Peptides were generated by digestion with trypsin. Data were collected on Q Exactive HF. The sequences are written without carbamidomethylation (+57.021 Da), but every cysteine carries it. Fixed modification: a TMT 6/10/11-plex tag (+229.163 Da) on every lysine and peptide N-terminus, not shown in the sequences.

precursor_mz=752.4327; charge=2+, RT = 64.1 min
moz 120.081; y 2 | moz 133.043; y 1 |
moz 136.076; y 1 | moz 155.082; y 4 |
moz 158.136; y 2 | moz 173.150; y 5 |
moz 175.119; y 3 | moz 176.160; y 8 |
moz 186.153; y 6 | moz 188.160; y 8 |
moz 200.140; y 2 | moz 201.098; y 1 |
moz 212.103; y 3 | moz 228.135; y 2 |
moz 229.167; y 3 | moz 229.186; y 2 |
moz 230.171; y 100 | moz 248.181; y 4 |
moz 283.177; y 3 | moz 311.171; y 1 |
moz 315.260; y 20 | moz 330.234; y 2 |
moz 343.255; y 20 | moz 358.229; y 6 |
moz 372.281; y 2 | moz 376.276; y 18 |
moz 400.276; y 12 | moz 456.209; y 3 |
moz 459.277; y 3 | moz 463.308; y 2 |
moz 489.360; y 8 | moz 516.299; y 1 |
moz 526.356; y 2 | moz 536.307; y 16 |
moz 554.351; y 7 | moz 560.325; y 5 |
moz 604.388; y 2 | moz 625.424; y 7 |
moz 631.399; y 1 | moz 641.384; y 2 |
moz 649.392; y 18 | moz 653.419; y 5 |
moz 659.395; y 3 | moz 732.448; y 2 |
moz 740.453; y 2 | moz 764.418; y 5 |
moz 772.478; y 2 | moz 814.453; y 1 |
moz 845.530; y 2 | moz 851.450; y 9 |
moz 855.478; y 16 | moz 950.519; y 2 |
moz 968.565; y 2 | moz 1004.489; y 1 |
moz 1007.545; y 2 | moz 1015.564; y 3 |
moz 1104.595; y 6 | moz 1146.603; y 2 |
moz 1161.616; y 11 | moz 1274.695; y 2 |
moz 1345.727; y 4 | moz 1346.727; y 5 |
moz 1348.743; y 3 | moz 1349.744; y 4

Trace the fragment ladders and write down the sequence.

The 2+ precursor at m/z 752.4327 corresponds to a neutral mass of 1502.851 Da.

y ions, from the C-terminus, starting at water plus a proton (19.018):
y1 376.276: +357.258 = K(+229.16)
y2 536.307: +160.031 = C(+57.02)
y3 649.392: +113.085 = L/I
y4 764.418: +115.026 = D
y5 851.450: +87.032 = S
y6 950.519: +99.069 = V
y7 1007.545: +57.026 = G
y8 1104.595: +97.050 = P
y9 1161.616: +57.021 = G
From the end of the y ladder to the whole peptide (MH+): 342.24 = L/I with the terminal +229.16

Start at 1.007 (a proton) and follow the b series from the N-terminus:
b1 343.255: +342.248 = L/I with the terminal +229.16
b2 400.276: +57.021 = G
b4 554.351: +154.075 = possibly G + P
b5 653.419: +99.068 = V
b6 740.453: +87.034 = S
b7 855.478: +115.025 = D
b8 968.565: +113.087 = L/I
From the final b ion to the whole peptide (MH+ minus water): 517.28 = possibly C(+57.02) + K(+229.16)

The matching sequence is LGPGVSDICK, which has a calculated mass of 1502.853 Da. The ladders do not distinguish L from I.

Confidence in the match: 99%
Peak annotations: C(cam) immonium 133.043; internal GP 155.082; internal GPG 212.103; tag ion 230.171; internal GPGV 311.171; a1 315.260; b1 343.255; a2 372.281; y1 376.276; b2 400.276; internal PGVSD 456.209; a4 526.356; y2 536.307; b4 554.351; a5 625.424; y3 649.392; b5 653.419; b6 740.453; y4 764.418; y5 851.450; b7 855.478; y6 950.519; b8 968.565; y7 1007.545; y8 1104.595; y9 1161.616